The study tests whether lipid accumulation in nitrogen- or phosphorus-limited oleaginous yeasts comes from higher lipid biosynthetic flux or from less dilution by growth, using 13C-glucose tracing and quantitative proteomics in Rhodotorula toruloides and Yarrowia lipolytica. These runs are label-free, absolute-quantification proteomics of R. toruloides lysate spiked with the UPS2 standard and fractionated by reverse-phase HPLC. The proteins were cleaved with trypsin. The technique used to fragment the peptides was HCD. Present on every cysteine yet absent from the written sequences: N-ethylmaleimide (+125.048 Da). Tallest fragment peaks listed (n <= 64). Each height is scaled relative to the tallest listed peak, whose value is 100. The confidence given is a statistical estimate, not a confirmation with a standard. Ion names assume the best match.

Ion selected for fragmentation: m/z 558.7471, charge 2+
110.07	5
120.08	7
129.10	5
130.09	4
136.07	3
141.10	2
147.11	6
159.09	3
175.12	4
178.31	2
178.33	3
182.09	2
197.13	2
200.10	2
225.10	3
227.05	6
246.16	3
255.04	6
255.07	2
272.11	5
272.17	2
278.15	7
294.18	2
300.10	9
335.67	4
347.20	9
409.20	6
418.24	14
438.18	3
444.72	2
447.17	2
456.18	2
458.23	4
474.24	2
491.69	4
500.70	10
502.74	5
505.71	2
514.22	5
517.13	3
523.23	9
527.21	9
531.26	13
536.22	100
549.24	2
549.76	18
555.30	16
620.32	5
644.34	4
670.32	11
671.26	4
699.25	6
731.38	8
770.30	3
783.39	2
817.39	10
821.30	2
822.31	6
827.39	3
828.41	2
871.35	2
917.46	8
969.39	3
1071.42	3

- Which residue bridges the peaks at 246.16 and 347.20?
  Difference 101.04, in line with threonine (T) (residue mass 101.05).

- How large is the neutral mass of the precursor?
  The expression (m/z − 1.00728) × 2 evaluates to 1115.480 Da.

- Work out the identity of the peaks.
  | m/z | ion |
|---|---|
| 246.16 | y2 +RA |
| 347.20 | y3 +T |
| 418.24 | y4 +A |
| 555.30 | y5 +H |
| 278.15 | y5++ |
| 670.32 | y6 +D |
| 335.67 | y6++ |
| 817.39 | y7 +F |
| 409.20 | y7++ |
| 444.72 | y8++ +A |
| 300.10 | b2 +CA |
| 447.17 | b3 +F |
| 699.25 | b5 +DH |
| 514.22 | b8++ +ATR |
| 505.71 | b8-NH3++ |
| 272.11 | a2 |
| 671.26 | a5 |
| 110.07 | imm(H) |
| 120.08 | imm(F) |

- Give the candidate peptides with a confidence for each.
  CAFDHATRA (0.99)

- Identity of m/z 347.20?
  The m/z 347.20 peak is y3, meaning the last 3 residues (TRA), charge 1+.